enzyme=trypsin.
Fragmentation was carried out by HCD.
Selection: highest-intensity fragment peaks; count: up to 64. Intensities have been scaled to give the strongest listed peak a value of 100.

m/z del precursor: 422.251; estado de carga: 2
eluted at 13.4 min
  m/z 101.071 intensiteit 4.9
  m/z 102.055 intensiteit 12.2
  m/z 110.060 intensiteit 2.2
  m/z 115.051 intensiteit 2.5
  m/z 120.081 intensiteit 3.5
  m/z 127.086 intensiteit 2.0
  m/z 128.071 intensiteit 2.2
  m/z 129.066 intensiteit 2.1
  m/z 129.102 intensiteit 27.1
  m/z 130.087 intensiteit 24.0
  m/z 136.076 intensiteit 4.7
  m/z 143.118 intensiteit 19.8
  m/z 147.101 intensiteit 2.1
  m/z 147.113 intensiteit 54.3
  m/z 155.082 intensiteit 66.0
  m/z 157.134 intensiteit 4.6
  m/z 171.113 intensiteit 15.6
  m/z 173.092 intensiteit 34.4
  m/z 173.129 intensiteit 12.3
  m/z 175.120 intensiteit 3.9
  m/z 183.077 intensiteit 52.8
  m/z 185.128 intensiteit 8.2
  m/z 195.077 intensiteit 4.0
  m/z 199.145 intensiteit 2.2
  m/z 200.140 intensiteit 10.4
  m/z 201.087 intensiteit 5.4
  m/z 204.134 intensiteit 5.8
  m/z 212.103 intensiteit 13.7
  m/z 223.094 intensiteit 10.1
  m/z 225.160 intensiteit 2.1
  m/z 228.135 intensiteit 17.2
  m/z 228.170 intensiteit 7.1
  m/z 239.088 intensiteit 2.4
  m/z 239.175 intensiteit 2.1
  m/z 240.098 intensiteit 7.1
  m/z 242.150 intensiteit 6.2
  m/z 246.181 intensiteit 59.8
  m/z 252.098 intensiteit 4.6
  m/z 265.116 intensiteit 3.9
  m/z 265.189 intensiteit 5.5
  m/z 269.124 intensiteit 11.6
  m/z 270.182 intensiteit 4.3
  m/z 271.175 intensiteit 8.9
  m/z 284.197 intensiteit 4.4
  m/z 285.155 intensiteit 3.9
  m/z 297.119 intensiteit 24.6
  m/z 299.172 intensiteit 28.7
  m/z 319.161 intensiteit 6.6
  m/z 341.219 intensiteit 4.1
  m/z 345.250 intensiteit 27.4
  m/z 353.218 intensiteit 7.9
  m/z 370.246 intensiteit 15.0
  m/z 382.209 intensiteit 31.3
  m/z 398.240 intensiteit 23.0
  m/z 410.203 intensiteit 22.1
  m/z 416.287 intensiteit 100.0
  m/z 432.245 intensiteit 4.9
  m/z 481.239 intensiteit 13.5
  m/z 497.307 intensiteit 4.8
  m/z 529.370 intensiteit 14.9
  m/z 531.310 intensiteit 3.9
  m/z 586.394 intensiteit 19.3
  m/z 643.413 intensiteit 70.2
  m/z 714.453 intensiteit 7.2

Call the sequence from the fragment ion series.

The precursor appears at m/z 422.251 with charge 2+; its neutral mass is 842.487 Da.

y series, reading in from the C-terminus, initial value water plus a proton (19.018):
y1 147.113: +128.095 = K
y2 246.181: +99.068 = V
y3 345.250: +99.069 = V
y4 416.287: +71.037 = A
y5 529.370: +113.083 = L/I
y6 586.394: +57.024 = G
y7 643.413: +57.019 = G
y8 714.453: +71.040 = A
Subtract the last y ion from the whole peptide (MH+): 129.04 = E

The match is EAGGIAVVK (calculated mass 842.486 Da). The mass differences alone cannot distinguish L from I.

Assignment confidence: 0.99
Matched peaks:
101.071 → internal AG-28
102.055 → a1
115.051 → internal GG
129.066 → internal AG
129.102 → y1-18
130.087 → y1-17
143.118 → internal GI-28
147.113 → y1
157.134 → internal IA-28
171.113 → internal GI
173.092 → a2
183.077 → b2-18
185.128 → internal IA
199.145 → internal VV
201.087 → b2
228.135 → internal GGI
228.170 → y2-18
240.098 → b3-18
242.150 → internal GIA
246.181 → y2
265.189 → y5(2+)
270.182 → internal AVV
284.197 → internal IAV
297.119 → b4-18
299.172 → internal AGGI
341.219 → internal GIAV
345.250 → y3
410.203 → b5-18
416.287 → y4
481.239 → b6-18
529.370 → y5
586.394 → y6
643.413 → y7
714.453 → y8